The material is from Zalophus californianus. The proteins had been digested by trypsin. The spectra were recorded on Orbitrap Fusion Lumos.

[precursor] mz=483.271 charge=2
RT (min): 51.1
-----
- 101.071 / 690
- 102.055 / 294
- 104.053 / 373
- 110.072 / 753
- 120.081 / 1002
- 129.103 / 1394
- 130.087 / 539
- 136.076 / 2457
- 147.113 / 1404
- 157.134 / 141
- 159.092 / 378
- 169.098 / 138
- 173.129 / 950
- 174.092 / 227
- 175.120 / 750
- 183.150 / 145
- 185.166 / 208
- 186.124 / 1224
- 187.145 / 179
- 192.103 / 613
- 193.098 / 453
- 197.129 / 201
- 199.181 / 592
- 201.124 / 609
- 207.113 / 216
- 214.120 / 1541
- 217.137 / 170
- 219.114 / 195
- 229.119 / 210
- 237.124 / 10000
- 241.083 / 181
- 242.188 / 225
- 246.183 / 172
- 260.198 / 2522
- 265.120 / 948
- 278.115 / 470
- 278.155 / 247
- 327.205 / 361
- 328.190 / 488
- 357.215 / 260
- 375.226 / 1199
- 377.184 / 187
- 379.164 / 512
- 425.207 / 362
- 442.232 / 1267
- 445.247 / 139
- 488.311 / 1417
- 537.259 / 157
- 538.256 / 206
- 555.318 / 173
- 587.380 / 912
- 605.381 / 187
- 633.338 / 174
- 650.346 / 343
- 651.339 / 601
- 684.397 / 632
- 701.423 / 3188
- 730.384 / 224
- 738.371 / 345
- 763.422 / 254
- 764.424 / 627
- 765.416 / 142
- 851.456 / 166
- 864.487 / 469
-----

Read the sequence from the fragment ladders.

Since the precursor at m/z 483.271 has charge 2+, its neutral mass is 964.527 Da.

Beginning at water plus a proton (19.018), read the y ions from the C-terminus:
y1 147.113: +128.095 = K
y2 260.198: +113.085 = L/I
y3 375.226: +115.028 = D
y4 488.311: +113.085 = L/I
y5 587.380: +99.069 = V
y6 701.423: +114.043 = N
y7 864.487: +163.064 = Y
Last y ion to whole peptide (MH+): 101.05 = T

Reading from the N-terminal end, the b series starts at a proton (1.007):
b2 265.120: +264.113 = tentatively T + Y, order unknown
b3 379.164: +114.044 = N

The matching peptide is TYNVLDLK; 964.523 Da is its calculated mass. These steps cannot tell L from I.

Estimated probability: 99%
Identified fragments: 129.10 y1-H2O | 130.09 y1-NH3 | 136.08 imm(Y) | 147.11 y1 | 186.12 internal NV-CO | 201.12 internal LD-CO | 214.12 internal NV | 229.12 internal LD | 237.12 a2 | 242.19 y2-H2O | 260.20 y2 | 265.12 b2 | 278.12 internal YN | 327.21 internal NVL | 328.19 internal VLD | 357.22 y3-H2O | 375.23 y3 | 377.18 internal YNV | 379.16 b3 | 442.23 internal NVLD | 488.31 y4 | 587.38 y5 | 684.40 y6-NH3 | 701.42 y6 | 864.49 y7